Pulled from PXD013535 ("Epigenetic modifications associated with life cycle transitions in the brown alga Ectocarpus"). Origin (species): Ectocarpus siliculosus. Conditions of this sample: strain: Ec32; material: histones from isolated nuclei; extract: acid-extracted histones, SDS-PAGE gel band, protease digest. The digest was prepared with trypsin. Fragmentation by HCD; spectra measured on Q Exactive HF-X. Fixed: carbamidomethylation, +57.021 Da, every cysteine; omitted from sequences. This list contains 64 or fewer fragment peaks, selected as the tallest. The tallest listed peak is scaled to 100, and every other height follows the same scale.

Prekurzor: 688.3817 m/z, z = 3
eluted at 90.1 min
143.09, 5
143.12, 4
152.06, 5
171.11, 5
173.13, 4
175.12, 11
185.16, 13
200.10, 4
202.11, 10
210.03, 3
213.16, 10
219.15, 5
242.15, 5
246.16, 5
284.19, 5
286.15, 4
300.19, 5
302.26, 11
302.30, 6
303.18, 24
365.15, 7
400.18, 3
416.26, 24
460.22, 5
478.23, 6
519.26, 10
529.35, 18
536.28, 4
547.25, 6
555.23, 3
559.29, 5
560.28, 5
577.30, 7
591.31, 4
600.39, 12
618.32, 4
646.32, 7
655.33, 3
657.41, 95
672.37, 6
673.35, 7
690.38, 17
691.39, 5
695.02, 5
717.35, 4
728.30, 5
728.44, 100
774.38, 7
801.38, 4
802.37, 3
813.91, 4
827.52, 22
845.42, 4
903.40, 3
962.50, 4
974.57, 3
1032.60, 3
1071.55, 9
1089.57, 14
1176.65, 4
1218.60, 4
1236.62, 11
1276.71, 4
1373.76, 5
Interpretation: VLSYNLPTGSGFVAGALLGAR (firm, 99%)
Chemical formula: C94H151N25O27 | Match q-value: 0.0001 | Taxon: Ectocarpus siliculosus | Measured neutral mass: 2062.123 Da | Order taken from the database: V1-L2, Y4-N5, T8-G11
Explained peaks:
143.09, 5 (unknown)
143.12, 4 (int(VA-CO))
152.06, 5 (unknown)
171.11, 5 (int(VA))
173.13, 4 (unknown)
175.12, 11 (y1)
185.16, 13 (a2)
200.10, 4 (int(AGA))
202.11, 10 (unknown)
210.03, 3 (unknown)
213.16, 10 (b2)
219.15, 5 (unknown)
242.15, 5 (int(GAL))
246.16, 5 (y2)
284.19, 5 (unknown)
286.15, 4 (y3-NH3)
300.19, 5 (b3)
302.26, 11 (unknown)
302.30, 6 (unknown)
303.18, 24 (y3)
365.15, 7 (int(SYN))
400.18, 3 (int(PTGSG))
416.26, 24 (y4)
460.22, 5 (unknown)
478.23, 6 (int(LSYN))
519.26, 10 (unknown)
529.35, 18 (y5)
536.28, 4 (unknown)
547.25, 6 (int(PTGSGF))
555.23, 3 (unknown)
559.29, 5 (b5-H2O)
560.28, 5 (b5-NH3)
577.30, 7 (b5)
591.31, 4 (unknown)
600.39, 12 (y6)
618.32, 4 (unknown)
646.32, 7 (unknown)
655.33, 3 (unknown)
657.41, 95 (y7)
672.37, 6 (b6-H2O)
673.35, 7 (b6-NH3)
690.38, 17 (b6)
691.39, 5 (unknown)
695.02, 5 (unknown)
717.35, 4 (unknown)
728.30, 5 (unknown)
728.44, 100 (y8)
774.38, 7 (unknown)
801.38, 4 (unknown)
802.37, 3 (unknown)
813.91, 4 (unknown)
827.52, 22 (y9)
845.42, 4 (unknown)
903.40, 3 (unknown)
962.50, 4 (unknown)
974.57, 3 (y10)
1032.60, 3 (unknown)
1071.55, 9 (b11-H2O)
1089.57, 14 (b11)
1176.65, 4 (unknown)
1218.60, 4 (b12-H2O)
1236.62, 11 (b12)
1276.71, 4 (y14)
1373.76, 5 (y15)